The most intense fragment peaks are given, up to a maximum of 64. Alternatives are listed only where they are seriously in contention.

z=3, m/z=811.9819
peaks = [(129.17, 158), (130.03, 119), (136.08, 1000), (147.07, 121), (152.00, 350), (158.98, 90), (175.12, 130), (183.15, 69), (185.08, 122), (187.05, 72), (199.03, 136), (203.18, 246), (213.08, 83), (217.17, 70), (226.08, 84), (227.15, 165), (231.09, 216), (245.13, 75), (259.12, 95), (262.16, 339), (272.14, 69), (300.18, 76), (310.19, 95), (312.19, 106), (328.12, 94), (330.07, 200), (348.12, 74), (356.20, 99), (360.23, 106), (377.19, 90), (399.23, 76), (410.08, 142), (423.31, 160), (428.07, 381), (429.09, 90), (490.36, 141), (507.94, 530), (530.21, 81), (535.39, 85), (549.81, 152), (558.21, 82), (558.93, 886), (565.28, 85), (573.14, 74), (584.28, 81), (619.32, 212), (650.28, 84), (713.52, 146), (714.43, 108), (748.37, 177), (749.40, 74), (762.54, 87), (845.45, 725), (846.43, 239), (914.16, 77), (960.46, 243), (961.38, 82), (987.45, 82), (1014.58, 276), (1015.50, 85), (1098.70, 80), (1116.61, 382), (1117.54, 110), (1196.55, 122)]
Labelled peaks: 175.12 = y1; 262.16 = y2; 377.19 = y3; 490.36 = y4; 619.32 = y5; 310.19 = y5++; 748.37 = y6; 845.45 = y7; 423.31 = y7++; 960.46 = y8; 231.09 = b2; 360.23 = b3; 213.08 = b2-H2O; 558.21 = b5-H3PO4; 203.18 = a2; 749.40 = y6 iso1; 846.43 = y7 iso1; 961.38 = y8 iso1
Best match: TEEES[Phospho]ETESEGSVDPEELDSR, tentative, 40% / TEEESETESEGS[Phospho]VDPEELDSR, speculative, 25% / TEEESETES[Phospho]EGSVDPEELDSR, speculative, 20% / TEEESET[Phospho]ESEGSVDPEELDSR, speculative, 15%
The site of the modification is ambiguous.
Organism: Mus musculus
Neutral mass: 2432.924 Da

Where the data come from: Organism of origin: Mus musculus. Instrument = Orbitrap Fusion Lumos. The fragment scans are low resolution (about ±0.5 m/z).